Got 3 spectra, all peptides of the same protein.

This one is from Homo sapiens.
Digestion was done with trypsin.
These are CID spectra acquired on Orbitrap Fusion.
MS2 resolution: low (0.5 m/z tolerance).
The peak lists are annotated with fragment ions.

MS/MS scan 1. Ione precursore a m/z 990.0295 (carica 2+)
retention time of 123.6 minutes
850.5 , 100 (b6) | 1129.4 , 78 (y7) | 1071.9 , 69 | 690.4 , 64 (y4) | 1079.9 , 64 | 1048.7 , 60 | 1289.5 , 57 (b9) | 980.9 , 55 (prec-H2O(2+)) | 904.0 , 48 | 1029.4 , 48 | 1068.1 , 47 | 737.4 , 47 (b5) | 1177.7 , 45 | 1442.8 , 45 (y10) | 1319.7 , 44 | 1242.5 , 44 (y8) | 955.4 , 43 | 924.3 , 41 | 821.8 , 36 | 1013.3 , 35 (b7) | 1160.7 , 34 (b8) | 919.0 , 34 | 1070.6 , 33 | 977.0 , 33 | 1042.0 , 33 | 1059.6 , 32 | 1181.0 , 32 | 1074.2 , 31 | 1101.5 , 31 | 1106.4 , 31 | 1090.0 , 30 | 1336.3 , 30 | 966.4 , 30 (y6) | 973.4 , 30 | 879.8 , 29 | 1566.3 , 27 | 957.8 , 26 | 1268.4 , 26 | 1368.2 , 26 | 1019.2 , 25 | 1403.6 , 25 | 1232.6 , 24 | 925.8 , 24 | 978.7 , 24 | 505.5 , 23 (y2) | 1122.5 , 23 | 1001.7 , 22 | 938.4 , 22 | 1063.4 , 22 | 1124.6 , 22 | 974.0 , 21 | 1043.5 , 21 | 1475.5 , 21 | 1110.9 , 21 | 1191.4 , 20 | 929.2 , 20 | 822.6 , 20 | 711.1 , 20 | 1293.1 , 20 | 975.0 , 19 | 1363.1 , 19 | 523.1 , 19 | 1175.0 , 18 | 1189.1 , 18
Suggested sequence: [TMT6plex]-SGYSLLYFEGQEK[TMT6plex] (confidence 99%)

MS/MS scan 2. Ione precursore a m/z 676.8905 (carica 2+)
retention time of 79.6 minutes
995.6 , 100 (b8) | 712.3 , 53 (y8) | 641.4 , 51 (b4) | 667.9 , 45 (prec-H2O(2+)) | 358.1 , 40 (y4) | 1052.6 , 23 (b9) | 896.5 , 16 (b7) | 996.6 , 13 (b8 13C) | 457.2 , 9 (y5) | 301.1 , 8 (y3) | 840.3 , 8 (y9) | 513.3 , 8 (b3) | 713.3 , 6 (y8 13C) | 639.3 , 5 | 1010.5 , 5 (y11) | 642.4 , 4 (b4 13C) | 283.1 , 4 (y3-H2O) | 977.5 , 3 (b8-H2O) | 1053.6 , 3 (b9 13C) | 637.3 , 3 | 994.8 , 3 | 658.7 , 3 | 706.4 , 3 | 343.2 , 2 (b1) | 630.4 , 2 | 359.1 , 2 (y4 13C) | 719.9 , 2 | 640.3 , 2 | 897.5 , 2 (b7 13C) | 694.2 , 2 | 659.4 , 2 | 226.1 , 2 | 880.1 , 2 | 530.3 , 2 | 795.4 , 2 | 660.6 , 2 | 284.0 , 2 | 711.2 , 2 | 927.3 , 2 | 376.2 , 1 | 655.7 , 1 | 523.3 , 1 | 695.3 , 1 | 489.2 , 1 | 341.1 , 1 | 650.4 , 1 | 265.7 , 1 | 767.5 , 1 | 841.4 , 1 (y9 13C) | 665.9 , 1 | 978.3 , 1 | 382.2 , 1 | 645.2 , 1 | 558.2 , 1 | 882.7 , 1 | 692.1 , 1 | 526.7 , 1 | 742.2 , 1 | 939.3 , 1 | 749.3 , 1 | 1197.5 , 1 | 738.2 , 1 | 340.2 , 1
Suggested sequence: [TMT6plex]-IAVQPGTVGPQG (confidence 99%)

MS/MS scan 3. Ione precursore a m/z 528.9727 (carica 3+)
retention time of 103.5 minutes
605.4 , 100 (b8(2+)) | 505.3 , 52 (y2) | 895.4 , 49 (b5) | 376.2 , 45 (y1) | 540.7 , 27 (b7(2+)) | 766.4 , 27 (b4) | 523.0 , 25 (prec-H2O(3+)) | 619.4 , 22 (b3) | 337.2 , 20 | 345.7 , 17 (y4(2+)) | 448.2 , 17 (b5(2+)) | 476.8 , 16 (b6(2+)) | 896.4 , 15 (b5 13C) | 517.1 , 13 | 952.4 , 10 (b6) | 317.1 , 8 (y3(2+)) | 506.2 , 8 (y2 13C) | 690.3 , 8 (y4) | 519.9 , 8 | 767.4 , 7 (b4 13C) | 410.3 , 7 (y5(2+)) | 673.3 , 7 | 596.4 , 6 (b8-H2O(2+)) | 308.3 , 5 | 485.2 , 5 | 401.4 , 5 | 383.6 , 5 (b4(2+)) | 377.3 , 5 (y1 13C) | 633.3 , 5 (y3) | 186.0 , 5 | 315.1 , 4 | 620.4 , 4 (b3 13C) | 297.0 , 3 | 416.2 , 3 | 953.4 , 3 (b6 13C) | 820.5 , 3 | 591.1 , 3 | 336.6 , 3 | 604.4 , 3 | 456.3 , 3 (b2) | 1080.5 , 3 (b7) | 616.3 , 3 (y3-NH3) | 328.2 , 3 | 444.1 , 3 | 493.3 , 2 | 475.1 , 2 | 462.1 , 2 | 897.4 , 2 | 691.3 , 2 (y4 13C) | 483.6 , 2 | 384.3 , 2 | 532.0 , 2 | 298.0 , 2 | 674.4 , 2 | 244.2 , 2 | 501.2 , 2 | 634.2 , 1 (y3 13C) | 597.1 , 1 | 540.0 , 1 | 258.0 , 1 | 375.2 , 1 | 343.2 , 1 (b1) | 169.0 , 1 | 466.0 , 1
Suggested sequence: [TMT6plex]-LLYFEGQEK[TMT6plex] (confidence 99%)

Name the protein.
Collagen alpha-2(IV) chain (COL4A2, P08572).